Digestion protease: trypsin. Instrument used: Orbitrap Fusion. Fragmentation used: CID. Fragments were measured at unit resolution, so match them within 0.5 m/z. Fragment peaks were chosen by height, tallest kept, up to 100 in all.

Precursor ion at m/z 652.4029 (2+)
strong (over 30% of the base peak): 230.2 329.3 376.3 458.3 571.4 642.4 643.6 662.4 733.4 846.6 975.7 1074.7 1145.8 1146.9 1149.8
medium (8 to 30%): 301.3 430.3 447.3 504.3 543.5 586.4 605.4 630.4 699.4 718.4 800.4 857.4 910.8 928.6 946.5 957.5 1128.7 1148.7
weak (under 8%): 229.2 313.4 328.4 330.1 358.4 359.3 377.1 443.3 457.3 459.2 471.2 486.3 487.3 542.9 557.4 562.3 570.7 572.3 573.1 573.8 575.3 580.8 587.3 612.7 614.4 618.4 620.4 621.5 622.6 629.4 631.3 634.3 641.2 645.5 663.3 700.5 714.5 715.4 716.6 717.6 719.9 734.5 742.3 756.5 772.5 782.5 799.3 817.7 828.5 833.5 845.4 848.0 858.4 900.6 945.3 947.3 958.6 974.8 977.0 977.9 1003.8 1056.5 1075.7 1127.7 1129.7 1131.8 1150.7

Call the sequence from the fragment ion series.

Precursor record: m/z 652.4029 | charge 2+ | neutral mass 1302.791 Da.

Beginning at water plus a proton (19.018), read the y ions from the C-terminus:
y1 376.3: +357.3 = K(+229.16)
y2 504.3: +128.0 = Q
y3 605.4: +101.1 = T
y4 662.4: +57.0 = G
y5 733.4: +71.0 = A
y6 846.6: +113.2 = L/I
y7 975.7: +129.1 = E
MH+ - last y ion: 328.1 = V with the terminal +229.16

Starting from a proton (1.007), the b series reads from the N-terminus:
b1 329.3: +328.3 = V with the terminal +229.16
b2 458.3: +129.0 = E
b3 571.4: +113.1 = L/I
b4 642.4: +71.0 = A
b5 699.4: +57.0 = G
b6 800.4: +101.0 = T
b7 928.6: +128.2 = Q
Subtracting water and the last b ion from MH+: 357.2 = K(+229.16)

matched_peptide = [TMT6plex]-VELAGTQK[TMT6plex]; calculated_mass = 1302.791 Da. These steps cannot tell L from I.

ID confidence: 99%
Peak annotations: 301.3 = a1+; 329.3 = b1+; 376.3 = y1+; 377.1 = y1+ iso1; 430.3 = a2+; 458.3 = b2+; 459.2 = b2+ iso1; 486.3 = y2-H2O+; 487.3 = y2-NH3+; 504.3 = y2+; 543.5 = a3+; 571.4 = b3+; 572.3 = b3+ iso1; 605.4 = y3+; 614.4 = a4+; 642.4 = b4+; 643.6 = prec-H2O++; 645.5 = y4-NH3+; 662.4 = y4+; 663.3 = y4+ iso1; 699.4 = b5+; 700.5 = b5+ iso1; 715.4 = y5-H2O+; 716.6 = y5-H2O+ iso1; 733.4 = y5+; 734.5 = y5+ iso1; 772.5 = a6+; 782.5 = b6-H2O+; 800.4 = b6+; 846.6 = y6+; 900.6 = a7+; 928.6 = b7+; 957.5 = y7-H2O+; 975.7 = y7+